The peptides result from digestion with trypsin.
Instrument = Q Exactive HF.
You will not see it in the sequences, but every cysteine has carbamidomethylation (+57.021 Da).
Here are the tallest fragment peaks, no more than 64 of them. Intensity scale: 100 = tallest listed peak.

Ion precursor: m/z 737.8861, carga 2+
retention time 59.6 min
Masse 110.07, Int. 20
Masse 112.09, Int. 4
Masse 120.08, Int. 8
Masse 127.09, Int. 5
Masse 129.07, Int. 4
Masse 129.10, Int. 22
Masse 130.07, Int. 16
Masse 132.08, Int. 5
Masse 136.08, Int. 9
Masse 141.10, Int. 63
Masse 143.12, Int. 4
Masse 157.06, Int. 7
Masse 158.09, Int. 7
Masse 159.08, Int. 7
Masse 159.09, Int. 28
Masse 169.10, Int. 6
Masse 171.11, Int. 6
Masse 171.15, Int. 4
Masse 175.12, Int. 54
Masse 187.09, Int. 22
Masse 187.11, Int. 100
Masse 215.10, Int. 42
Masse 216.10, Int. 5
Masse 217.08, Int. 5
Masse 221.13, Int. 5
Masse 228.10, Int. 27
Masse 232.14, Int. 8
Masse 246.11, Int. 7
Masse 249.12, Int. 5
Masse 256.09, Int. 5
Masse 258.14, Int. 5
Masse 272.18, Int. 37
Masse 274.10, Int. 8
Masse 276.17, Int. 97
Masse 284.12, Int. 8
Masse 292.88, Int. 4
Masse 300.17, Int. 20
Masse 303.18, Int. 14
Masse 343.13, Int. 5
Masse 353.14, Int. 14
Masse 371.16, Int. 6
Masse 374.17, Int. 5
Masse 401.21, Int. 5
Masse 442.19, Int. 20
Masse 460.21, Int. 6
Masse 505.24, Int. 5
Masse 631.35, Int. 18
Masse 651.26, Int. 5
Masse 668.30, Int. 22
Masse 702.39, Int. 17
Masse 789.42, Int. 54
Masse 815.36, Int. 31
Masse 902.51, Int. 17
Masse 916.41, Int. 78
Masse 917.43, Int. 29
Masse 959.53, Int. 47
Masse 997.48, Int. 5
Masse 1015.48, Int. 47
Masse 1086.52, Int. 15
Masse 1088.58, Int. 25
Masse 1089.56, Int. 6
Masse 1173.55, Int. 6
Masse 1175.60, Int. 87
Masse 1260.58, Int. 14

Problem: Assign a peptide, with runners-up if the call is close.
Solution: LWSEGLSASQIAGR, probability 99%

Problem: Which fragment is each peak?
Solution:
112.09,imm(R-NH3)
158.09,y1-NH3
159.09,imm(W)
175.12,y1
228.10,int. SAS-H2O
232.14,y2
246.11,int. SAS
256.09,int. SEG-H2O
258.14,int. GLS
272.18,a2
274.10,int. SEG
300.17,b2
303.18,y3
374.17,int. SASQ
631.35,y6
702.39,y7
789.42,y8
902.51,y9
959.53,y10
1175.60,y12